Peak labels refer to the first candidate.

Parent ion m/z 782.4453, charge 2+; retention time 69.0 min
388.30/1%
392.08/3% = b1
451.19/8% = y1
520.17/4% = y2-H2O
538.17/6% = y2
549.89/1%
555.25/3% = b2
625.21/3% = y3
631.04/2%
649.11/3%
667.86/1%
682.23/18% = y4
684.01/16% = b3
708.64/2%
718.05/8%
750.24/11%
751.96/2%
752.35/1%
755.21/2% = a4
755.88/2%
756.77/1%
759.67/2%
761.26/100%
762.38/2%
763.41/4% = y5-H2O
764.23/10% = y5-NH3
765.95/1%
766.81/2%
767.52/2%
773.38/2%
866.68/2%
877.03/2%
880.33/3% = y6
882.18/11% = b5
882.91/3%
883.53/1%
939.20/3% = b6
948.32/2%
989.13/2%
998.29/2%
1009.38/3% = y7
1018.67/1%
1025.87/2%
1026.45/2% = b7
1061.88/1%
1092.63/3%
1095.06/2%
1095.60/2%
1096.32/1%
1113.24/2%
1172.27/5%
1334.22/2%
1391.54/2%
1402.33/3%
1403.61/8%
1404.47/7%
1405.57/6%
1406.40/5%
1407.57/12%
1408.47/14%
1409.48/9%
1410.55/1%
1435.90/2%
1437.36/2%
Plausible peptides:
- (+304.21)-SYEVVGSSK(+304.21) (99%)
Formula: C57[13C]14H116N12[15N]4O22; Precursor mass error: -2.6 ppm; Explained intensity: 28%; Cleavages seen: 7 of 8; Observed mass: 1562.876 Da

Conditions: The sample was sourced from Bacillus phage SPO1. Experimental condition: material: phage-infected cell lysate; extract: soluble protein after heat treatment (PISA); multiplexed conditions: buffer control, 3′3′-cGAMP 200 µM, 3′3′-cGG 200 µM; heat gradient 48–58 °C. Peptides were produced with trypsin as the protease. Acquired on Orbitrap Eclipse with CID. Fragments were measured at unit resolution, so match them within 0.5 m/z.